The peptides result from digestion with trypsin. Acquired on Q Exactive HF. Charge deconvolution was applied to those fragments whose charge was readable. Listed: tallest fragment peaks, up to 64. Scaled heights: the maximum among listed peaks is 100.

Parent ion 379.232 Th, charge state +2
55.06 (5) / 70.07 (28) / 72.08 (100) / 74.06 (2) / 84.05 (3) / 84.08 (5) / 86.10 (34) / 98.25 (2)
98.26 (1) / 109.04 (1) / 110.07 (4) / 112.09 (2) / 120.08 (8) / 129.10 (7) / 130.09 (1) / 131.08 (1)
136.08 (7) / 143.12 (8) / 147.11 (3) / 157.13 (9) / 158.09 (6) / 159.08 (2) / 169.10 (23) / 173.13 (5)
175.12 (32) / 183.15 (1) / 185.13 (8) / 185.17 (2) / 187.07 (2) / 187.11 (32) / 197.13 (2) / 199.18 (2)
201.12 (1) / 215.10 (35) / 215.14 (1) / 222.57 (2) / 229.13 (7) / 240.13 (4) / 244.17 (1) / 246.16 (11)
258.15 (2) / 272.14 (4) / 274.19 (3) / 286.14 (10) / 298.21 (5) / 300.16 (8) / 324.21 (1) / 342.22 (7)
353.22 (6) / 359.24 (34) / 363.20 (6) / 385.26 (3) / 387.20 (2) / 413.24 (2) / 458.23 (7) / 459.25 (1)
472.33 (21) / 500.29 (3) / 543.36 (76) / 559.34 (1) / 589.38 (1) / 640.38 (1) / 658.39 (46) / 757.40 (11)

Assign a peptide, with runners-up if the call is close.
VDALLAR [confident]

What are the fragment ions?
imm V (72.08) | imm L/I (86.10) | imm R-NH3 (112.09) | internal-AL-CO (157.13) | y1-NH3 (158.09) | internal-DA-CO (159.08) | y1 (175.12) | internal-AL (185.13) | internal-DA (187.07) | a2 (187.11) | b2 (215.10) | y2-NH3 (229.13) | y2 (246.16) | a3 (258.15) | b3 (286.14) | internal-ALL (298.21) | internal-DAL (300.16) | y3-NH3 (342.22) | y3 (359.24) | internal-DALL (413.24) | y4 (472.33) | y5 (543.36) | y6-H2O (640.38) | y6 (658.39)

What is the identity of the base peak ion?
m/z 72.08 is labelled imm V, which refers to the immonium ion of valine.